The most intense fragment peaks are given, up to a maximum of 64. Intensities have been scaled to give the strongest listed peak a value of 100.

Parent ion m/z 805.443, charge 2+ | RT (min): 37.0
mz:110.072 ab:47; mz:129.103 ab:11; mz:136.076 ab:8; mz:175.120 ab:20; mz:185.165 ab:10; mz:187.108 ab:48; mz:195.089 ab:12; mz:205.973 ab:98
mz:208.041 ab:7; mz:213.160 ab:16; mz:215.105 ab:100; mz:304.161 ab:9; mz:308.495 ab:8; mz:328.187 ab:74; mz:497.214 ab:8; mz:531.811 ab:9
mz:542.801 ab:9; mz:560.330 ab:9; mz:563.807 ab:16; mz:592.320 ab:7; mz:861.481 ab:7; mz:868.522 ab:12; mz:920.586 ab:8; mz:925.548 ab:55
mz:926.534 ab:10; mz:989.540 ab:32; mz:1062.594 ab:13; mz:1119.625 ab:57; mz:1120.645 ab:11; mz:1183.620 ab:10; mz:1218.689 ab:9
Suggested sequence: DVLVGHGAAM(+15.99)LLIER (confidence 0.99)
Theoretical neutral mass: 1608.8658 Da | Taxon: Pyrococcus furiosus | Measured neutral mass: 1608.871 Da | Residues whose order the peaks leave open: D1-V2, G7-A8, A9-I13
Peak identities: 110.072 -> immonium H | 175.120 -> y1 | 185.165 -> int VL-28 | 187.108 -> a2 | 195.089 -> int GH | 213.160 -> int VL | 215.105 -> b2 | 304.161 -> y2 | 328.187 -> b3 | 563.807 -> y10^2 | 592.320 -> y11^2 | 861.481 -> y7 | 868.522 -> y8-64 | 925.548 -> y9-64 | 989.540 -> y9 | 1119.625 -> y11-64 | 1183.620 -> y11 | 1218.689 -> y12-64

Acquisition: The analysed material came from Pyrococcus furiosus. Conditions of this sample: material: His-tag affinity eluate from cell lysate; genotype: His-tagged rpoD (RNA polymerase subunit D); treatment: pulldown bait: His-tagged RNA polymerase; time: 12 hours growth; medium: half-strength SME with yeast extract, peptone, pyruvate; setting: 95 °C, anaerobic. The proteins were cleaved with trypsin. Instrument for these spectra: Q Exactive HF.